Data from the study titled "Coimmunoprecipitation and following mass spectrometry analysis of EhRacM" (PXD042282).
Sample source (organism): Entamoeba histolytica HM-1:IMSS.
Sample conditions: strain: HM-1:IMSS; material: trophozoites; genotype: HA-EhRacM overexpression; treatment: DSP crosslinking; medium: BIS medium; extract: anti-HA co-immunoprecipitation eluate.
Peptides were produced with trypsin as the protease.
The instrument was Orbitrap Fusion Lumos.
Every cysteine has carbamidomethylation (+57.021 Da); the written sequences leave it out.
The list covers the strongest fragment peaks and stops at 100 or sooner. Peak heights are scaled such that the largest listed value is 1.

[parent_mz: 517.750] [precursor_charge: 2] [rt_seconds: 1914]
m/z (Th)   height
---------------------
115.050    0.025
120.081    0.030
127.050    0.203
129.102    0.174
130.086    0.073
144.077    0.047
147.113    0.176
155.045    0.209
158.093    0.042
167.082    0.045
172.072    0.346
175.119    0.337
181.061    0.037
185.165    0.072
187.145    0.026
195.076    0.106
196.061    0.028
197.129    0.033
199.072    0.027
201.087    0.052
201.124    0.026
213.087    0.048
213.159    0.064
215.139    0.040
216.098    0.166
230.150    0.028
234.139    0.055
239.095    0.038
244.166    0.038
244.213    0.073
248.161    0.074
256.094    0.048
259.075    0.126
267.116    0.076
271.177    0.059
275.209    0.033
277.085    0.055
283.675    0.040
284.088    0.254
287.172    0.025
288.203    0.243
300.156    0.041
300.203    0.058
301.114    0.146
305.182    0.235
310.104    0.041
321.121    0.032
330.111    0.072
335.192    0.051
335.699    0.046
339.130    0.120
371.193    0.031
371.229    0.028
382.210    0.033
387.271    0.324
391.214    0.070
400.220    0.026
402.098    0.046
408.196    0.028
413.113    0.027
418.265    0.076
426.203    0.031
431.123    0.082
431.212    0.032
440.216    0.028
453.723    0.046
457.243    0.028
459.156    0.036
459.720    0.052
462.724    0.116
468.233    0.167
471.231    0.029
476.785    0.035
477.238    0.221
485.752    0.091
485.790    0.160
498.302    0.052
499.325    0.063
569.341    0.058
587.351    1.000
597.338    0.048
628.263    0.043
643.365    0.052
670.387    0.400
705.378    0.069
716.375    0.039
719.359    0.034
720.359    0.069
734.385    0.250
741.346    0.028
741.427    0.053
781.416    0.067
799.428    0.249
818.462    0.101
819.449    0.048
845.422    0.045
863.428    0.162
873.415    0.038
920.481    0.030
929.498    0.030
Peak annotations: [(175.119, "y_1"), (288.203, "y_2"), (387.271, "y_3"), (587.351, "y_5"), (734.385, "y_6"), (863.428, "y_7"), (172.072, "b_2"), (301.114, "b_3"), (158.093, "y_1-NH3"), (271.177, "y_2-NH3"), (498.302, "y_4-H2O"), (569.341, "y_5-H2O"), (670.387, "y_6-CH4SO"), (716.375, "y_6-H2O"), (799.428, "y_7-CH4SO"), (845.422, "y_7-H2O"), (155.045, "b_2-NH3"), (284.088, "b_3-NH3"), (431.123, "b_4-NH3"), (144.077, "a_2"), (485.752, "parent-CH4SO^2+"), (300.156, "int AEV")]
Proposed sequence: GNEM(ox)AEVLR
Assignment confidence: 99%
Alternative assignments: -
Elemental formula: C41H71N13O16S; Matched intensity: 48%; Backbone bonds with an ion: 6 of 8; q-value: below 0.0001; Protein: H(+)-transporting two-sector ATPase (EHI_043010, A0A8U0WNY3); Observed mass: 1033.485 Da